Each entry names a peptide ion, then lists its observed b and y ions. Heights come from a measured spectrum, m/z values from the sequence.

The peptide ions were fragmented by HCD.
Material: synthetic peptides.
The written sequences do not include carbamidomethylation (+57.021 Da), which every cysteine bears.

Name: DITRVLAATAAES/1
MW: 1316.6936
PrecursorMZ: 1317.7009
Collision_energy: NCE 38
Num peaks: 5
229.118 877 b2
330.166 589 b3
486.267 999 b4
1202.674 669 y12
1212.658 714 b12

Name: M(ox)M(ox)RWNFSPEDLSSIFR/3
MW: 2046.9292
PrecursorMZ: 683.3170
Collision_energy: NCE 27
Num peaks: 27
175.119 62 y1
322.187 36 y2
376.154 173 b5(2+)
435.271 49 y3
449.689 302 b6(2+)
451.179 11 b3
493.205 312 b7(2+)
522.303 127 y4
532.275 913 y9(2+)
541.731 22 b8(2+)
575.791 125 y10(2+)
606.252 20 b9(2+)
609.336 377 y5
637.258 29 b4
663.766 107 b10(2+)
720.308 35 b11(2+)
722.420 164 y6
751.301 187 b5
763.824 12 b12(2+)
837.446 321 y7
898.370 189 b6
966.489 199 y8
985.402 511 b7
1063.542 999 y9
1150.574 132 y10
1211.497 12 b9
1326.524 15 b10

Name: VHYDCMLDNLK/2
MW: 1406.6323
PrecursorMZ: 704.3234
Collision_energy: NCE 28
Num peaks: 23
147.113 79 y1
237.135 767 b2
260.197 45 y2
374.240 127 y3
400.198 177 b3
489.267 83 y4
515.225 45 b4
517.707 4 b8(2+)
574.729 4 b9(2+)
602.351 50 y5
631.271 14 b10(2+)
654.789 912 y10(2+)
675.255 30 b5
733.391 39 y6
806.296 46 b6
893.422 117 y7
919.380 45 b7
1008.449 266 y8
1034.407 67 b8
1148.450 74 b9
1171.512 999 y9
1261.534 45 b10
1308.571 12 y10

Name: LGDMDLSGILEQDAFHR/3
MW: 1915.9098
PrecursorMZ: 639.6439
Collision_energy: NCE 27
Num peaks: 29
171.113 187 b2
175.119 181 y1
286.140 313 b3
312.178 61 y2
323.159 15 y5(2+)
417.180 17 b4
451.709 21 y7(2+)
459.246 65 y3
508.251 130 y8(2+)
530.283 104 y4
532.207 108 b5
564.793 15 y9(2+)
593.304 109 y10(2+)
636.820 290 y11(2+)
645.310 165 y5
693.362 219 y12(2+)
732.323 40 b7
750.876 404 y13(2+)
816.396 237 y14(2+)
873.909 359 y15(2+)
902.411 999 y7
902.420 999 y16(2+)
902.429 999 b9
1015.496 249 y8
1015.513 249 b10
1128.580 41 y9
1185.601 82 y10
1272.614 77 b12
1272.633 77 y11

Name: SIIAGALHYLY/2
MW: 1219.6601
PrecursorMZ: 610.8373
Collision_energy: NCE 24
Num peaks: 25
182.081 665 y1
201.123 999 b2
295.165 67 y2
314.207 718 b3
382.227 16 b8(2+)
385.245 337 b4
418.719 5 y7(2+)
442.266 38 b5
454.237 16 y8(2+)
458.229 32 y3
463.758 155 b9(2+)
510.779 722 y9(2+)
513.303 52 b6
520.300 109 b10(2+)
567.321 9 y10(2+)
595.287 92 y4
626.387 20 b7
708.372 83 y5
763.446 65 b8
779.409 63 y6
836.430 564 y7
907.467 625 y8
926.509 215 b9
1020.551 520 y9
1039.594 352 b10

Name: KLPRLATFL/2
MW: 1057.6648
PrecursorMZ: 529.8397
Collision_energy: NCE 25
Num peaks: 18
132.102 82 y1
242.186 215 b2
279.170 128 y2
340.234 6 b6(2+)
380.218 21 y3
390.758 42 b7(2+)
409.250 46 y7(2+)
464.292 252 b8(2+)
465.792 21 y8(2+)
495.340 10 b4
564.339 5 y5
608.424 14 b5
679.461 55 b6
720.440 6 y6
780.509 70 b7
817.493 999 y7
927.577 62 b8
930.577 170 y8

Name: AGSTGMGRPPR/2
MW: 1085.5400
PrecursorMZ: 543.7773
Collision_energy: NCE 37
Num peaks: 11
129.066 238 b2
175.119 477 y1
216.098 285 b3
272.172 169 y2
357.197 96 y6(2+)
369.224 999 y3
436.232 164 y8(2+)
479.748 325 y9(2+)
508.259 462 y10(2+)
718.330 517 b8
770.409 160 y7

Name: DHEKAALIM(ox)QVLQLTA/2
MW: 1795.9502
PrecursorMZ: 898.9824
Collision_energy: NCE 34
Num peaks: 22
191.103 197 y2
253.093 571 b2
304.187 92 y3
382.136 305 b3
432.245 127 y4
439.740 58 b8(2+)
510.231 113 b4
513.258 138 b9(2+)
577.287 999 b10(2+)
581.268 157 b5
626.821 864 b11(2+)
652.305 383 b6
683.363 278 b12(2+)
747.393 316 b13(2+)
765.389 394 b7
803.935 96 b14(2+)
854.459 67 b15(2+)
878.473 533 b8
1025.508 205 b9
1153.567 145 b10
1252.635 156 b11
1365.719 69 b12

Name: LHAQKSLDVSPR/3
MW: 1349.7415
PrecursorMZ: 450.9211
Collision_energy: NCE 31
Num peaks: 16
175.119 337 y1
251.150 999 b2
272.172 215 y2
322.187 142 b3
333.190 124 b6(2+)
343.695 54 y6(2+)
359.204 447 y3
447.246 64 b8(2+)
450.246 409 b4
458.272 717 y4
550.807 602 y10(2+)
573.299 909 y5
619.336 254 y11(2+)
686.383 265 y6
773.415 365 y7
901.510 199 y8

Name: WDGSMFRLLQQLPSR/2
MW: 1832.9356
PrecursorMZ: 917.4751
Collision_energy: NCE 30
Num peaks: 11
175.119 43 y1
359.204 72 y3
472.288 17 y4
600.346 9 y5
681.835 11 b11(2+)
728.405 17 y6
766.922 999 y13(2+)
841.489 30 y7
880.377 31 b7
954.573 40 y8
1475.746 49 b12

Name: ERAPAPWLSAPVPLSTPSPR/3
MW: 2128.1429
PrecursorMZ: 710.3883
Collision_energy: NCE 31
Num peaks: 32
175.119 77 y1
272.172 79 y2
311.669 119 b6(2+)
357.188 27 b3
404.709 148 b7(2+)
427.740 580 y8(2+)
456.257 168 y4
461.251 249 b8(2+)
477.274 20 y9(2+)
504.767 177 b9(2+)
525.278 346 b5
525.801 44 y10(2+)
540.285 91 b10(2+)
557.304 60 y5
588.812 64 b11(2+)
604.835 20 y12(2+)
622.331 52 b6
638.346 34 b12(2+)
644.336 283 y6
757.420 89 y7
808.410 399 b7
837.454 34 b16(2+)
854.473 993 y8
921.494 117 b8
922.507 49 y18(2+)
953.541 70 y9
1008.526 84 b9
1050.594 999 y10
1079.563 339 b10
1121.631 54 y11
1208.663 147 y12
1275.684 111 b12

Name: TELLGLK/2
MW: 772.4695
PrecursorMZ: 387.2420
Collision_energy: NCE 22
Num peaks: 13
147.113 47 y1
231.098 534 b2
260.197 16 y2
272.197 6 y5(2+)
317.218 143 y3
336.718 6 y6(2+)
344.182 81 b3
430.302 190 y4
457.266 9 b4
514.287 9 b5
543.386 999 y5
627.371 4 b6
672.429 221 y6

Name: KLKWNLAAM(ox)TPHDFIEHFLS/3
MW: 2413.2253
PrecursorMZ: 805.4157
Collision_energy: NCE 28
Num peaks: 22
106.050 54 y1
110.071 588 H immonium
219.134 121 y2
242.186 143 b2
366.202 52 y3
370.281 130 b3
503.261 82 y4
587.326 256 b10(2+)
621.301 139 y10(2+)
704.382 76 b12(2+)
761.895 86 b13(2+)
816.380 134 y14(2+)
835.430 96 b14(2+)
891.972 115 b15(2+)
892.456 167 y7
929.943 99 y16(2+)
956.493 999 b16(2+)
1022.983 106 y17(2+)
1025.022 510 b17(2+)
1087.030 65 y18(2+)
1098.557 81 b18(2+)
1241.595 105 y10

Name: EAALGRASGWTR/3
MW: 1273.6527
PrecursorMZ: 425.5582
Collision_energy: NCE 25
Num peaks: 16
175.119 14 y1
201.087 19 b2
260.137 2 y4(2+)
272.124 7 b3
276.167 17 y2
303.653 3 y5(2+)
335.188 36 b7(2+)
417.222 18 y7(2+)
445.733 999 y8(2+)
462.246 11 y3
502.275 340 y9(2+)
519.267 37 y4
537.794 370 y10(2+)
573.312 56 y11(2+)
606.299 18 y5
677.337 16 y6